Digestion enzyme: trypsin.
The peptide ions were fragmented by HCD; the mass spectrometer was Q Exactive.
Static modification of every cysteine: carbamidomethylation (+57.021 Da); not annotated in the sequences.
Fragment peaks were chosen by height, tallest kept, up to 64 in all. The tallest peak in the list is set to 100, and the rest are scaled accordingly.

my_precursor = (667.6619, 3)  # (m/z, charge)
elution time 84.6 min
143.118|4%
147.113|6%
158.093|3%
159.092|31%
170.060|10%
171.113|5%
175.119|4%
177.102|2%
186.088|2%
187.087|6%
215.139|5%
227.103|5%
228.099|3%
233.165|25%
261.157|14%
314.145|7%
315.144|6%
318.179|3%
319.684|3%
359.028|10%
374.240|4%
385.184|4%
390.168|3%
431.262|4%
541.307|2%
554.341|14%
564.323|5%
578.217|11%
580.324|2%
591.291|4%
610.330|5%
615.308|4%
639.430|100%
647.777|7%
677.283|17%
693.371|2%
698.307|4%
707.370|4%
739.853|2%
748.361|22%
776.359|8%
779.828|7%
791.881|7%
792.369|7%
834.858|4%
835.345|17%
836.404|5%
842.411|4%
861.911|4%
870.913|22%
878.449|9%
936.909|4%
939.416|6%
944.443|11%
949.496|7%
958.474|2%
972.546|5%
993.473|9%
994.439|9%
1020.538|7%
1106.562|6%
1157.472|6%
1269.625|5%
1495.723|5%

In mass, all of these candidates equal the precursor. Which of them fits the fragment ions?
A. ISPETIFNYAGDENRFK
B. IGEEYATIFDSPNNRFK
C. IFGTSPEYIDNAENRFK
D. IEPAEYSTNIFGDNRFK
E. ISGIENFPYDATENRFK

The answer is C.

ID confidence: 0.99
Explained peaks: 233.165: a(2) | 748.361: y(12)++ | 870.913: y(15)++ | 261.157: b(2) | 944.443: y(16)++ | 878.449: y(7) | 993.473: y(8) | 791.881: y(13)++ | 147.113: y(1) | 1106.562: y(9) | 1495.723: y(12) | 564.323: y(4) | 1269.625: y(10) | 861.911: y(15)-H2O++ | 842.411: y(14)++ | 390.168: internal PEY | 318.179: b(3) | 739.853: y(12)-NH3++ | 693.371: y(5)